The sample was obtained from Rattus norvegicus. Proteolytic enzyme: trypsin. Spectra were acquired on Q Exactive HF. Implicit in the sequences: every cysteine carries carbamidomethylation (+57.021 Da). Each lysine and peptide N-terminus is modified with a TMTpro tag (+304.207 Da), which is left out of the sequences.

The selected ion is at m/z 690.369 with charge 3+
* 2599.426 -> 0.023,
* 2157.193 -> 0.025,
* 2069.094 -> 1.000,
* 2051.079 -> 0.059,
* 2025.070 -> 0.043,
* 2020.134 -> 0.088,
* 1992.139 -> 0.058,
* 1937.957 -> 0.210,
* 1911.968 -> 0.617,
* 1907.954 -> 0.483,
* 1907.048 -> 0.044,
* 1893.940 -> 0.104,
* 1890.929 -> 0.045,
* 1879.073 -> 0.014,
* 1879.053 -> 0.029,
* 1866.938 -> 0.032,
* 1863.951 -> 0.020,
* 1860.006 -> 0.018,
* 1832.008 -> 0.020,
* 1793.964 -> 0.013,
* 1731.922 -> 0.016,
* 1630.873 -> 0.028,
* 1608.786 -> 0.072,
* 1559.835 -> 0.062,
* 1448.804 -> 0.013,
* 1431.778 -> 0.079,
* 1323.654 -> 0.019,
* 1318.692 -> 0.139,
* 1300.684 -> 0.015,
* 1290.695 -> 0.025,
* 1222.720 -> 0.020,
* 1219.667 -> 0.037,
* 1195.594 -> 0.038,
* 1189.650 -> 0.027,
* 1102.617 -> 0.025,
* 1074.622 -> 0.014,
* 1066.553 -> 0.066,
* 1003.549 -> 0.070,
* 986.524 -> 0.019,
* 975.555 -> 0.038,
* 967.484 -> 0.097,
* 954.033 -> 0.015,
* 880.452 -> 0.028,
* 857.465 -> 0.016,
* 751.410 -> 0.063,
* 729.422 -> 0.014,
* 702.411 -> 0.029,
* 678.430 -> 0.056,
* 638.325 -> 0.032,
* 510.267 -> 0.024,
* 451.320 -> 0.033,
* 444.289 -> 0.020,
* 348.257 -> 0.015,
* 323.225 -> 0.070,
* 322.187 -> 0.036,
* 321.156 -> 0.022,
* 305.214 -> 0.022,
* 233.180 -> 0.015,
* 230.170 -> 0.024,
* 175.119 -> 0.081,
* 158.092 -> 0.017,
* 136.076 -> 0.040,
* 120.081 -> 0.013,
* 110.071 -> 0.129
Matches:
- RPSTQEVSELQATYR	very high
Elemental formula: C82[13C]7H146N24[15N]2O30
Calculated mass: 2068.0874 Da
Backbone bonds with an ion: 12 of 14
Precursor neutral mass: 2068.085 Da
Order taken from the database: P2-T4
Annotated peaks: 175.119 is y1 | 510.267 is y4 | 638.325 is y5 | 751.410 is y6 | 880.452 is y7 | 967.484 is y8 | 1066.553 is y9 | 1195.594 is y10 | 1323.654 is y11 | 1608.786 is y14 | 1003.549 is b6 | 1102.617 is b7 | 1189.650 is b8 | 1318.692 is b9 | 1431.778 is b10 | 1559.835 is b11 | 1630.873 is b12 | 1731.922 is b13 | 158.092 is y1-NH3 | 321.156 is y2-NH3 | 729.422 is b4-NH3 | 986.524 is b6-NH3 | 1300.684 is b9-H2O | 975.555 is a6 | 1074.622 is a7 | 1290.695 is a9 | 2069.094 is p | 136.076 is Y immonium | 305.214 is intact tag